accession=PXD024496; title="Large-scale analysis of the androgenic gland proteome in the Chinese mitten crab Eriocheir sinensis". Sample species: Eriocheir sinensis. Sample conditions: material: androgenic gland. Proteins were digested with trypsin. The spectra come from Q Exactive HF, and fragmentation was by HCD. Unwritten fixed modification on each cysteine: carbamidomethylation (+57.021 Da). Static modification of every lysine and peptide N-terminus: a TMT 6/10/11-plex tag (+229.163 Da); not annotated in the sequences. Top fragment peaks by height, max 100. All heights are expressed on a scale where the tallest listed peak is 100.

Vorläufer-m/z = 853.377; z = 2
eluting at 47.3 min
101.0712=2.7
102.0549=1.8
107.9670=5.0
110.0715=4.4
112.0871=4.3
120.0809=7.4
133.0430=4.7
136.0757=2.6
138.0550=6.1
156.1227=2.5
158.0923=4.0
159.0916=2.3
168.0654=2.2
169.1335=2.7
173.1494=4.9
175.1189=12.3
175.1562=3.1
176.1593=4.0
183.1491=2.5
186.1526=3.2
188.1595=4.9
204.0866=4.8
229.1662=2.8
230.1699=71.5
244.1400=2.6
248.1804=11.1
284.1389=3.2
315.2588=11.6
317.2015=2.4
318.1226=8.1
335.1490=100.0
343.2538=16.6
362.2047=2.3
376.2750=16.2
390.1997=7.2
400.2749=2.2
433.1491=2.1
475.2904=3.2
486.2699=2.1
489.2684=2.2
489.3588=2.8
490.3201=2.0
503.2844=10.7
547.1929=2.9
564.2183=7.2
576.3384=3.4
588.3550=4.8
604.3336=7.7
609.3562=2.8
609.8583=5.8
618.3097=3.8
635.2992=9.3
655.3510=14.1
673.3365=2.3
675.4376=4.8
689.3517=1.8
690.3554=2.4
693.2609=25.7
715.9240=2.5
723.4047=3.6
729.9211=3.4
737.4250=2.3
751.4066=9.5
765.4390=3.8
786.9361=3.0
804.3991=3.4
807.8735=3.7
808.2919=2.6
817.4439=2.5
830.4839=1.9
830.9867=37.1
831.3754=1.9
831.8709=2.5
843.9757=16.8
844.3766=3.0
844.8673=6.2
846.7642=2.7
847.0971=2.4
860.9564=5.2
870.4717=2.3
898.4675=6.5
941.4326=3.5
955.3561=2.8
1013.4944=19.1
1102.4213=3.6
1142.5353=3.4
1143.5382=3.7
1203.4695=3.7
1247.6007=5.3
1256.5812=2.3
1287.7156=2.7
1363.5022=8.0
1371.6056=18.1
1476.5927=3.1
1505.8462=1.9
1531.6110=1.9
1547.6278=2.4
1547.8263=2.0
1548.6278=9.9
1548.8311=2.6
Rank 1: LCTFFDENDCR (confidence 0.99)
Modified residues: only the fixed ones; Chemical formula: C69[13C]4H109N18[15N]O24S2; Calculated mass: 1704.7439 Da; Backbone bonds with an ion: 10 of 10; From protein: Integrin beta (A0A0G3BIA0); Measured neutral mass: 1704.739 Da
Labelled peaks:
imm. E 102.0549
imm. R-NH3 112.0871
imm. F 120.0809
imm. C(cam) 133.0430
y1-NH3 158.0923
y1 175.1189
cleaved tag 230.1699
a1 315.2588
y2-NH3 318.1226
y2 335.1490
b1 343.2538
y3-NH3 433.1491
a2 475.2904
b2 503.2844
y4-NH3 547.1929
y4 564.2183
a3 576.3384
b3 604.3336
y5 693.2609
a4 723.4047
b4 751.4066
y6 808.2919
prec-H2O++ 844.3766
prec-NH3++ 844.8673
a5 870.4717
b5 898.4675
y7 955.3561
b6 1013.4944
y8 1102.4213
b7 1142.5353
b7 isotope 1143.5382
y9 1203.4695
b8 1256.5812
y10 1363.5022
b9 1371.6056